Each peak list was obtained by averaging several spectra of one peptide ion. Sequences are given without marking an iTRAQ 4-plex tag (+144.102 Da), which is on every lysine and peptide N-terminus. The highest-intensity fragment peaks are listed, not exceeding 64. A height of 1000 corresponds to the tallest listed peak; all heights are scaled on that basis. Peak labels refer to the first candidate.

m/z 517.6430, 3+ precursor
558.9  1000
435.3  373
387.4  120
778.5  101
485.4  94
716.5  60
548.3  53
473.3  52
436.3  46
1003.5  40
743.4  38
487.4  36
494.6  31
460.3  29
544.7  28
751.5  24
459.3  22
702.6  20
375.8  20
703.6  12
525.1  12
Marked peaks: y3 +GSK 435.3, y4 +L 548.3, y6 +PA 716.5, y7++ +G 387.4, b7 778.5, b10 +GPA 1003.5, b11++ +L 558.9, b4 or y9++ 485.4, y3 isotope 436.3
Best hit: ATPAPPVGPALGSK
Estimated confidence: probable, 90%
Runners-up: none
Modifications: only the fixed ones
Molecular formula: C65[13C]6H119N17[15N]2O19
Calculated mass: 1549.9072 Da
Explained intensity: 85%
Bonds covered: 4 of 13
Protein: Large ribosomal subunit protein uL11c (RPL11, Q9MAP3)
Protein's organism: Arabidopsis thaliana
Order taken from the database: A1-V7, P9-A10, G12-K14

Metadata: Organism(s): Arabidopsis thaliana. Fragmentation used: CID. Low-resolution MS/MS; allow 0.5 m/z on fragment masses.